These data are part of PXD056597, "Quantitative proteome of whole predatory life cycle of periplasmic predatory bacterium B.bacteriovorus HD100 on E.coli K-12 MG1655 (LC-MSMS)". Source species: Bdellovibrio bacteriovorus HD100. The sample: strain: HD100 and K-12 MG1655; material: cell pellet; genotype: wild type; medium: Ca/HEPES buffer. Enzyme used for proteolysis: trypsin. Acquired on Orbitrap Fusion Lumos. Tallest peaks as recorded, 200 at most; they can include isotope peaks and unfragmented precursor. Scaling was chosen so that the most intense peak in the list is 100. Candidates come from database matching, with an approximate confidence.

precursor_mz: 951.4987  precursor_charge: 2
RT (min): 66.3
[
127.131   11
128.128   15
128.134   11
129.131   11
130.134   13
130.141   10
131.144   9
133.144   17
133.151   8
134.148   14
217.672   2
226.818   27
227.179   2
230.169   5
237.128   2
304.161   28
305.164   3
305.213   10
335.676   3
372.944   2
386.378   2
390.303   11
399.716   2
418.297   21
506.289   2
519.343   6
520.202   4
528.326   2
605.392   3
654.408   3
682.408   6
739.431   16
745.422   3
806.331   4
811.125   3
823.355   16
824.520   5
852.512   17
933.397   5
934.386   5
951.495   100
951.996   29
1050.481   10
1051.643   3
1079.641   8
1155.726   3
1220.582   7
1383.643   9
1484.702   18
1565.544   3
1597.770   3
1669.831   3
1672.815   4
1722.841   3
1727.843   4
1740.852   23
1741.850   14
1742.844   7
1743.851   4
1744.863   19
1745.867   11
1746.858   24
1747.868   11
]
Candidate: [TMTpro]-ITYGIVQPGSYDER
Probability correct: 0.99
Other possibilities: none found
Modifications: a TMTpro tag on the N-terminus
Elemental formula: C79[13C]7H133N19[15N]2O27
Precursor error: -1.4 ppm
Explained intensity: 70%
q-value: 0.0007
Protein: Type I restriction-modification system, S subunit (hsdS, Q6MH62)
Organism: Bdellovibrio bacteriovorus
Residues whose order the peaks leave open: V6-Q7, P8-D12, E13-R14
Peaks accounted for: 304.161 [y2], 823.355 [y7], 1050.481 [y9], 1220.582 [y11], 1383.643 [y12], 1484.702 [y13], 418.297 [b1], 519.343 [b2], 682.408 [b3], 739.431 [b4], 852.512 [b5], 1079.641 [b7], 806.331 [y7-NH3], 933.397 [y8-H2O], 934.386 [y8-NH3], 390.303 [a1], 654.408 [a3], 824.520 [a5], 1051.643 [a7], 951.495 [precursor(2+)], 520.202 [internal PGSYD], 305.213 [cleaved tag], 127.131 [reporter ion], 128.128 [reporter ion], 128.134 [reporter ion], 129.131 [reporter ion], 130.134 [reporter ion], 130.141 [reporter ion], 131.144 [reporter ion], 133.144 [reporter ion], 133.151 [reporter ion], 134.148 [reporter ion], 305.164 [y2 iso1], 951.996 [precursor(2+) iso1]